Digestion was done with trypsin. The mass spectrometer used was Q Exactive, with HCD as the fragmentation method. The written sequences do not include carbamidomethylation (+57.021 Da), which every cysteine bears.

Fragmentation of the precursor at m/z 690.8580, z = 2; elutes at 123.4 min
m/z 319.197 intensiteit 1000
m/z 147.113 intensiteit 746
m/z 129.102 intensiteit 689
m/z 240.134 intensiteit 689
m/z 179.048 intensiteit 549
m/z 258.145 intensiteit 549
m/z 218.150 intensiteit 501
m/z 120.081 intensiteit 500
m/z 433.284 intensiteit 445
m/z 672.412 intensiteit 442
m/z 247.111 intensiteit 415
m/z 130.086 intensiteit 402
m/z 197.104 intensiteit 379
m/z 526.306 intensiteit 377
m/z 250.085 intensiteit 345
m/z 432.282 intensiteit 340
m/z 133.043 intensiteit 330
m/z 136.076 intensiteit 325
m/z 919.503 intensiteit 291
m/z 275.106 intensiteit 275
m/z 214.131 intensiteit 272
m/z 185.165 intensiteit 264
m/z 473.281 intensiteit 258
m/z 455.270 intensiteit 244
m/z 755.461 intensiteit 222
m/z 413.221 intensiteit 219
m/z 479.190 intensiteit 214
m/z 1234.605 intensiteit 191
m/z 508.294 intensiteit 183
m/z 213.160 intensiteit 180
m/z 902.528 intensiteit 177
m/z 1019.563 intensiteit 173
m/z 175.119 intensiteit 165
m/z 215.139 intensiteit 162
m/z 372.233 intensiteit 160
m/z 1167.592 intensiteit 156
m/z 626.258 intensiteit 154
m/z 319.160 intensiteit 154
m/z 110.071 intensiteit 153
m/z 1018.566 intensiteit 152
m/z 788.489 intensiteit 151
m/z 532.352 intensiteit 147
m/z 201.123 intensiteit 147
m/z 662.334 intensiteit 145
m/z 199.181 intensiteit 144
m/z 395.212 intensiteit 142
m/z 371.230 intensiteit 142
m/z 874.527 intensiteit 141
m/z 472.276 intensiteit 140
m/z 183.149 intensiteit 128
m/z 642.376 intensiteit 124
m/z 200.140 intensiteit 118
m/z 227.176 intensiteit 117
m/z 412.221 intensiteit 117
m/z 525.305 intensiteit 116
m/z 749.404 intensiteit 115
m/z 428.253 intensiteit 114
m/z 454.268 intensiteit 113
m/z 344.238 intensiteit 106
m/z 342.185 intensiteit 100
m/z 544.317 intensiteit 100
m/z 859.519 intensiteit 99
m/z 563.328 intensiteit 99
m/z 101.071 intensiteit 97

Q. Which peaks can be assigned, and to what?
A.
y1 +K	147.113
y3 +GD	319.160
y4 +C	479.190
y5 +F	626.258
y10	1167.592
y11²⁺ +R	662.334
b2 +GR	214.131
b6	642.376
b7 +L	755.461
b8 +F	902.528
b11 +CGD	1234.605
y1-H2O	129.102
y1-NH3	130.086
b2-NH3	197.104
a8	874.527
imm. F	120.081
imm. C(cam)	133.043

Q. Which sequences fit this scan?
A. {"GRPIFALFCGDK": "99%"}

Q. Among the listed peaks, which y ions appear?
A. y1, y3, y4, y5, y10 and y11.

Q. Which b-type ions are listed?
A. b2, b6, b7, b8 and b11.